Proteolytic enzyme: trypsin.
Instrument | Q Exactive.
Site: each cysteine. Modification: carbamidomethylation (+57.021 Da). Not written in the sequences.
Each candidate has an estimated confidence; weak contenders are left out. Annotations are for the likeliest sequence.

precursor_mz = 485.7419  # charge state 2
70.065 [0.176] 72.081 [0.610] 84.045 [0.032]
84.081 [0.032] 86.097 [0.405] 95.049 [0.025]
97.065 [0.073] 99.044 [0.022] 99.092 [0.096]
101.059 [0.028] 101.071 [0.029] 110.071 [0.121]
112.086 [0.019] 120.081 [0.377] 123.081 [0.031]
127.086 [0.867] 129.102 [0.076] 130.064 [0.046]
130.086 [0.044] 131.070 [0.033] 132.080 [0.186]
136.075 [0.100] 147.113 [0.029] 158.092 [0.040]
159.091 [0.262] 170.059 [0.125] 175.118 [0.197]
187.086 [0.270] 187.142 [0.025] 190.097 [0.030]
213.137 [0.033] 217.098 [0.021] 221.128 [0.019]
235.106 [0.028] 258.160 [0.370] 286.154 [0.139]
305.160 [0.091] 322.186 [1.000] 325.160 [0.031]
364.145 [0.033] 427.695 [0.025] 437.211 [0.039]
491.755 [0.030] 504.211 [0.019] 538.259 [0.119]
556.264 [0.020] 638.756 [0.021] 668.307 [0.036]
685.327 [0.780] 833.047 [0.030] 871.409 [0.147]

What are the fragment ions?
{"175.118": "y1", "322.186": "y2", "437.211": "y3", "538.259": "y4", "685.327": "y5", "871.409": "y6", "286.154": "b2", "158.092": "y1-NH3", "305.160": "y2-NH3", "668.307": "y5-NH3", "427.695": "y6-NH3^2", "258.160": "a2", "72.081": "immonium V", "112.086": "immonium R-NH3", "120.081": "immonium F", "159.091": "immonium W"}

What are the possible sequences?
VWFTDFR (prob. 99%)

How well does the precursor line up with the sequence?
By calculation the m/z is 485.7427, which means an error of -1.7 ppm.

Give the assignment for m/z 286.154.
The peak at m/z 286.154 belongs to b2, i.e. the first 2 residues (VW), charge 1+.